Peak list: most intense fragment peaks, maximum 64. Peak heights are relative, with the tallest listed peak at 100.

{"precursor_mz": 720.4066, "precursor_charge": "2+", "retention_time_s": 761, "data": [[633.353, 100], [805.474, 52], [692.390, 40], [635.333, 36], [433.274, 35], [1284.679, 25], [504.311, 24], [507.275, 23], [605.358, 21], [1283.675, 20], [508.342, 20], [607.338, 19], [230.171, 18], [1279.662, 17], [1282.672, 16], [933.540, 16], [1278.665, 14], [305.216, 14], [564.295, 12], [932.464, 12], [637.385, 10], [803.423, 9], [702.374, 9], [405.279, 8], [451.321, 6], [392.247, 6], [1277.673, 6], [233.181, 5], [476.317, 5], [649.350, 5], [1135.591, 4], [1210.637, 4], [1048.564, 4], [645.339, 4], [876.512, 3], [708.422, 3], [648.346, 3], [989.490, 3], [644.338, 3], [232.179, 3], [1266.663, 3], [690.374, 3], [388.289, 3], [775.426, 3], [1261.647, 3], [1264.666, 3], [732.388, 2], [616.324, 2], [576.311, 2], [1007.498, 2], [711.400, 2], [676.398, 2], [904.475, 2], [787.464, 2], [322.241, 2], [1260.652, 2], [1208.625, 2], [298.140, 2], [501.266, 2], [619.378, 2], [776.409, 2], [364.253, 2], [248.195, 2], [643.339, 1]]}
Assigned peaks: 298.140 -> int. PAE; 305.216 -> whole tag; 364.253 -> a1; 392.247 -> b1; 451.321 -> y1; 507.275 -> b2; 508.342 -> y2; 564.295 -> b3; 607.338 -> a4; 619.378 -> y3-H2O; 635.333 -> b4; 637.385 -> y3; 708.422 -> y4; 711.400 -> parent-H2O(2+); 732.388 -> b5; 775.426 -> a6; 787.464 -> y5-H2O; 803.423 -> b6; 805.474 -> y5; 876.512 -> y6; 904.475 -> a7; 932.464 -> b7; 933.540 -> y7; 989.490 -> b8; 1048.564 -> y8
First choice: [TMTpro]-SDGAPAEGK[TMTpro]
Match confidence: secure, 99%
Other candidates: nothing close
Calculated monoisotopic mass: 1438.7913 Da
Precursor mass error: +5.1 ppm
Matched intensity: 38%
Cleavages seen: 8 of 8
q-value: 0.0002
Source protein: THO complex subunit 5 (THOC5, Q13769)
Position in protein: 16-24
Precursor neutral mass: 1438.799 Da
Residues the ladder does not order: none

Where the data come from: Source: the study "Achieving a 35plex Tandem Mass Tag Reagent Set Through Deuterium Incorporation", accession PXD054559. The sample was taken from Homo sapiens. Sample details: material: cells. The proteins underwent trypsin digestion. The experiment used HCD for fragmentation.